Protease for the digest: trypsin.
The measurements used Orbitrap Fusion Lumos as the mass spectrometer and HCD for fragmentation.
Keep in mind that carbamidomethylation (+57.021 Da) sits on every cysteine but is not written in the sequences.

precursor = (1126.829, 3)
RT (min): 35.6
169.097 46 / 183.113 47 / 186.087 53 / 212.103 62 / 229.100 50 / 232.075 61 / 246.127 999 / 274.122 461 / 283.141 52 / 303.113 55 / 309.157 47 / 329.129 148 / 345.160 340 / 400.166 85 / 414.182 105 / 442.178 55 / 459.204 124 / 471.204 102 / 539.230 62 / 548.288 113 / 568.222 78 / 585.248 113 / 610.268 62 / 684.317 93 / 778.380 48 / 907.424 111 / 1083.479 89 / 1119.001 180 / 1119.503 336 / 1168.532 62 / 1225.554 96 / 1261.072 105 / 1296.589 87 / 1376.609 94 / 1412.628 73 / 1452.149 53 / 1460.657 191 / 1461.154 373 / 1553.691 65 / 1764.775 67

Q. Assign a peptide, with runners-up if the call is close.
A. CIANPACAANVACLQTCNNRPDETECQIK (prob. 99%)

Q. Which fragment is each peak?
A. 169.097 [int(PA)], 186.087 [int(AN)], 212.103 [int(NP)], 232.075 [int(AC)], 246.127 [a(2)], 274.122 [b(2)], 283.141 [int(ANP)], 303.113 [int(ACA)], 329.129 [int(PAC)], 345.160 [b(3)], 400.166 [int(PACA)], 442.178 [b(4)-NH3], 459.204 [b(4)], 471.204 [int(PACAA)], 539.230 [b(5)-NH3], 548.288 [y(4)], 585.248 [int(PACAAN)], 610.268 [b(6)-NH3], 778.380 [y(6)], 907.424 [y(7)], 1083.479 [y(17)++], 1119.001 [y(18)++], 1119.503 [y(9)], 1168.532 [y(19)++], 1225.554 [y(20)++], 1261.072 [y(21)++], 1296.589 [y(22)++], 1376.609 [y(23)++], 1452.149 [y(25)-NH3++], 1460.657 [y(25)++], 1461.154 [y(25)++ M+1], 1764.775 [y(14)]

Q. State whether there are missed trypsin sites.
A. It has none.